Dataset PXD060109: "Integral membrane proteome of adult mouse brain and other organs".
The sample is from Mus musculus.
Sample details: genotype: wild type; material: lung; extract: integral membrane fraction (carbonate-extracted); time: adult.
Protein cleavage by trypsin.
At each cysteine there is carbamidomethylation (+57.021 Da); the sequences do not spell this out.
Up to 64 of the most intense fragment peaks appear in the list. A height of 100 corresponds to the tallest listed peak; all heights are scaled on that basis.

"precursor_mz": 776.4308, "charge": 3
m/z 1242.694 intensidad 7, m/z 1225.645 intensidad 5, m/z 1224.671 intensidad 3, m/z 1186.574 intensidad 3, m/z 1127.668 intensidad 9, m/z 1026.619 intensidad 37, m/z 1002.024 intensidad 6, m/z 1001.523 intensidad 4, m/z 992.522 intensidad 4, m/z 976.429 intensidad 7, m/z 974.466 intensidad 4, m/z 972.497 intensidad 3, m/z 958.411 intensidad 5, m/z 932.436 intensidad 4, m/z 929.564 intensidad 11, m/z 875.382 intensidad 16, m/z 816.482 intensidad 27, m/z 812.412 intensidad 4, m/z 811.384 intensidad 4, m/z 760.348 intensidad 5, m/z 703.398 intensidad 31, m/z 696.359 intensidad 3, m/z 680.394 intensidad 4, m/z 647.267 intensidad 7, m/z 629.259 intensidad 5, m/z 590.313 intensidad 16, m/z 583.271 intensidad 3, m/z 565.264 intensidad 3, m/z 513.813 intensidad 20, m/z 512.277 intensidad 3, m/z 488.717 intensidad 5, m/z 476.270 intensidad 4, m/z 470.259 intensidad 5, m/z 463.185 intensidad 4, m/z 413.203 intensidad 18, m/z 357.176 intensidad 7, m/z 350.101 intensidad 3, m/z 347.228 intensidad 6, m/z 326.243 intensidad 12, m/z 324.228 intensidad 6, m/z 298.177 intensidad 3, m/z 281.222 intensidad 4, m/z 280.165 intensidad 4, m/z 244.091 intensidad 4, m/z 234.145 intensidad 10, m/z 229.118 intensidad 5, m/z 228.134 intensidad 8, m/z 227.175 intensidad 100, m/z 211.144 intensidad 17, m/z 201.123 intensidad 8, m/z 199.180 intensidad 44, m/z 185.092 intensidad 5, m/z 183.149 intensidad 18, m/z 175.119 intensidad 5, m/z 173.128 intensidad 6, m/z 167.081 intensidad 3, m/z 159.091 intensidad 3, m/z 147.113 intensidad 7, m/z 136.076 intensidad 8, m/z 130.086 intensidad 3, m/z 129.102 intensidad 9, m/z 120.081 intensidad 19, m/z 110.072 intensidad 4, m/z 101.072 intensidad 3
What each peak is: 147.11 -> y_1 | 234.15 -> y_2 | 347.23 -> y_3 | 476.27 -> y_4 | 590.31 -> y_5 | 703.40 -> y_6 | 816.48 -> y_7 | 929.56 -> y_8 | 1026.62 -> y_9 | 513.81 -> y_9++ | 1127.67 -> y_10 | 1242.69 -> y_11 | 1001.52 -> y_18++ | 227.18 -> b_2 | 326.24 -> b_3 | 972.50 -> b_9 | 129.10 -> y_1-H2O | 130.09 -> y_1-NH3 | 1224.67 -> y_11-H2O | 992.52 -> y_18-H2O++ | 199.18 -> a_2 | 167.08 -> int. PS-H2O | 173.13 -> int. SL-CO | 183.15 -> int. PL-CO | 185.09 -> int. PS | 201.12 -> int. SL | 211.14 -> int. PL | 228.13 -> int. IN | 229.12 -> int. LD | 244.09 -> int. NE | 280.17 -> int. PSL-H2O | 298.18 -> int. PSL | 324.23 -> int. PLI | 350.10 -> int. DSM[Oxidation] | 357.18 -> int. INE | 413.20 -> int. PSLD | 463.19 -> int. LDSM[Oxidation] | 470.26 -> int. IINE | 647.27 -> int. PSLDSM[Oxidation] | 680.39 -> int. PLIINE | 1002.02 -> y_18++ iso1
Best match: ILVPSLDSM[Oxidation]LDTPLIINELSK
Confidence: very strong, 99%
Other candidates: none
Monoisotopic mass: 2326.2706 Da
Share of listed intensity explained: 81%
Bonds covered: 14 of 20
Protein match: Phospholipid-transporting ATPase ABCA3 (Abca3, Q8R420)
Location: 1368-1388